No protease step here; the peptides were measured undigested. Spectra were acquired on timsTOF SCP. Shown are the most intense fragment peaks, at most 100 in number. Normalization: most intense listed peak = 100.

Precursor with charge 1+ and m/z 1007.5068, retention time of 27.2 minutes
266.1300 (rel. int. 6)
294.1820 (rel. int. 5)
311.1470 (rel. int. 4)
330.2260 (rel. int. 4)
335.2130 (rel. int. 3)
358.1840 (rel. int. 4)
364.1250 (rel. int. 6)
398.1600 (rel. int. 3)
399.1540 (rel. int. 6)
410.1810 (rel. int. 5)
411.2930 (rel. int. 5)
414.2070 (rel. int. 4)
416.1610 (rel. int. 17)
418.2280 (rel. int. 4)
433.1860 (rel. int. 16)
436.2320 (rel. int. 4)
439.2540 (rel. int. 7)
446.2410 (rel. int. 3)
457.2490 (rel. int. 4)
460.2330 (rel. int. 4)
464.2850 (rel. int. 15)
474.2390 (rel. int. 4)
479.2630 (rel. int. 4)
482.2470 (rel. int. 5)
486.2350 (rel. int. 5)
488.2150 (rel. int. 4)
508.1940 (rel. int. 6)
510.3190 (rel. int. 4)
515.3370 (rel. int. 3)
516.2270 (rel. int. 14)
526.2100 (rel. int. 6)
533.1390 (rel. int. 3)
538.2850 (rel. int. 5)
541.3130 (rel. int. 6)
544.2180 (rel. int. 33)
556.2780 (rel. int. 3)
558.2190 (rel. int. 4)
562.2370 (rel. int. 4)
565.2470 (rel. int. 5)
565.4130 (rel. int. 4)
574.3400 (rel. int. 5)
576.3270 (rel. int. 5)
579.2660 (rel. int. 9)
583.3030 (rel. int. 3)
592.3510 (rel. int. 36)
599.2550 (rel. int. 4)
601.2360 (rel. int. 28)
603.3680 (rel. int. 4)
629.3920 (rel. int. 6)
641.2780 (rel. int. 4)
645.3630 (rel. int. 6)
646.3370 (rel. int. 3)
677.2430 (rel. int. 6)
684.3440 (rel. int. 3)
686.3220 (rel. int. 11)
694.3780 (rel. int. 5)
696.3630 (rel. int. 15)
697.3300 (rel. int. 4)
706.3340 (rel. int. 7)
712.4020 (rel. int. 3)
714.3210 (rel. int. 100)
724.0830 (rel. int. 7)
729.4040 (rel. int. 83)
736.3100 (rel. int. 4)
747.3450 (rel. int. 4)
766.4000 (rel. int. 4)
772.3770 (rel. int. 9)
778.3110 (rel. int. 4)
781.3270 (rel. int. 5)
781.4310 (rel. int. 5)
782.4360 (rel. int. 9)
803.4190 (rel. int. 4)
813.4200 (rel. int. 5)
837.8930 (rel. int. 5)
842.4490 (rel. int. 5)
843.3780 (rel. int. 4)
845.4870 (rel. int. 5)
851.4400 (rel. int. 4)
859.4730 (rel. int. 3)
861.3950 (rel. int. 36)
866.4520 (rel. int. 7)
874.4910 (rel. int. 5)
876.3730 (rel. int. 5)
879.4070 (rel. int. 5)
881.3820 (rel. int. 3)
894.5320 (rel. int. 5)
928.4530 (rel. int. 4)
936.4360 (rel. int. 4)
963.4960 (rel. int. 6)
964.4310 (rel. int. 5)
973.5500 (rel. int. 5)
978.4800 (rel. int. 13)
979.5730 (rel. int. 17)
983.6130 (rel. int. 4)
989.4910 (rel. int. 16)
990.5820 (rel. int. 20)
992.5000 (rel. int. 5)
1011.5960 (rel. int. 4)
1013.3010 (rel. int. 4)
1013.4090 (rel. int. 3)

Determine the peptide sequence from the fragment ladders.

The precursor m/z of 1007.5068 at charge 1+ translates to a neutral mass of 1006.500 Da.

The y ions, taken from the C-terminus, build up from water plus a proton (19.018):
y2 294.1820: +275.1642 = possibly F + K (order not shown)
y4 464.2850: +170.1030 = possibly A + V, or G + L/I (order not shown)
y5 592.3510: +128.0660 = Q
y6 729.4040: +137.0530 = H
Remainder from the last y ion to MH+: 278.10 = possibly D + Y, or F + M (order not shown)

For the b series, read from the N-terminus and start from a proton (1.007):
b(n) 416.1610: +415.1537 = residues not identified by this step
b(n) 544.2180: +128.0570 = Q
b(n) 601.2360: +57.0180 = G
b(n) 714.3210: +113.0850 = L/I
b(n) 861.3950: +147.0740 = F
Subtracting water and the last b ion from MH+: 128.10 = K

Putting the steps together: [278.10 Da]HQGLFK. This is not a full sequence. Each L may be isoleucine.

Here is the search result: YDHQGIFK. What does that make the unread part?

The gap of 278.10 is YD, calculated 278.090.
Total: 1006.487 Da calculated, 1006.500 Da from the precursor.

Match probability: 99%
Peaks accounted for: {"HQ internal": 266.1300, "y2": 294.1820, "b3": 416.1610, "HQGI internal": 436.2320, "QGIF internal": 446.2410, "y4": 464.2850, "a4": 516.2270, "b4-H2O": 526.2100, "b4": 544.2180, "y5": 592.3510, "b5": 601.2360, "a6": 686.3220, "b6": 714.3210, "y6": 729.4040, "b7-H2O": 843.3780, "b7": 861.3950, "p-H2O": 989.4910}